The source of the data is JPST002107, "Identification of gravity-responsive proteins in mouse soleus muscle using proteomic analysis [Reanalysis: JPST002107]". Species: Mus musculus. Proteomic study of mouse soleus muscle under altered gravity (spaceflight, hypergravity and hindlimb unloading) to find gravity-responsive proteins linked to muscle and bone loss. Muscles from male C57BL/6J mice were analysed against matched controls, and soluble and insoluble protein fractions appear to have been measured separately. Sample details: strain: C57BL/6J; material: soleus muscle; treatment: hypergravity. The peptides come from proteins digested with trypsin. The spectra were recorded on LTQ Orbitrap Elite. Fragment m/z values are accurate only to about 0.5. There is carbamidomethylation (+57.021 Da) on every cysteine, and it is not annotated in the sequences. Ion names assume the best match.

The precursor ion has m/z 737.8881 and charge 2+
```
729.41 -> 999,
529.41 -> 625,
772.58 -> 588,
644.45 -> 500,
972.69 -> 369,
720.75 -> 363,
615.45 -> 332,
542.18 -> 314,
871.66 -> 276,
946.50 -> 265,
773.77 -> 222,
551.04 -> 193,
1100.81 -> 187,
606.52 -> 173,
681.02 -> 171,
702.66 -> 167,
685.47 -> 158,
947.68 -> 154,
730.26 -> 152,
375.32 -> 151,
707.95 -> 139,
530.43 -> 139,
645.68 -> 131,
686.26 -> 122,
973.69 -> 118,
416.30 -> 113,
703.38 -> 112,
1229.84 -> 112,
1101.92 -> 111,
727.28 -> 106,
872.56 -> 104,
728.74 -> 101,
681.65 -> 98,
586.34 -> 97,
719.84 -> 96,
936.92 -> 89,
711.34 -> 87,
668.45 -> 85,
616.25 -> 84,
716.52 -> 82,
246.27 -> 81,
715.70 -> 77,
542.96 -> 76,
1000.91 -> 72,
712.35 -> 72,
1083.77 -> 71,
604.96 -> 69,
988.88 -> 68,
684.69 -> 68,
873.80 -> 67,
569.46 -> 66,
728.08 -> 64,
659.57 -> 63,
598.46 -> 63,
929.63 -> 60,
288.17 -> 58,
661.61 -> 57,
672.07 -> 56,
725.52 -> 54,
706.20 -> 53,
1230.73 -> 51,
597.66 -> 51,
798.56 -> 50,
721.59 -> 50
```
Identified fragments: 246.27 b2, 288.17 y2, 375.32 b3, 416.30 y3, 529.41 y4, 530.43 y4 isotope, 551.04 y9²⁺, 586.34 b5-H2O, 615.45 y10²⁺, 644.45 y5, 672.07 y11-H2O²⁺, 681.02 y11²⁺, 685.47 b6-H2O, 703.38 b6, 772.58 y6, 773.77 y6 isotope, 871.66 y7, 872.56 y7 isotope, 929.63 b8-NH3, 946.50 b8, 947.68 b8 isotope, 972.69 y8, 973.69 y8 isotope, 1083.77 y9-NH3, 1100.81 y9, 1101.92 y9 isotope, 1229.84 y10, 1230.73 y10 isotope
Best candidate: NMEQTVKDLQLR [99%]
Calculated monoisotopic mass: 1473.7610 Da
Precursor mass error: +0.5 ppm
Intensity explained: 55%
Bonds covered: 10 of 11
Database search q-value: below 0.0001
From protein: Myosin-2 (Myh2, G3UW82)
Location: 1792-1803
Protein's organism: Mus musculus
Neutral mass: 1473.762 Da
Residues whose order the peaks leave open: L11-R12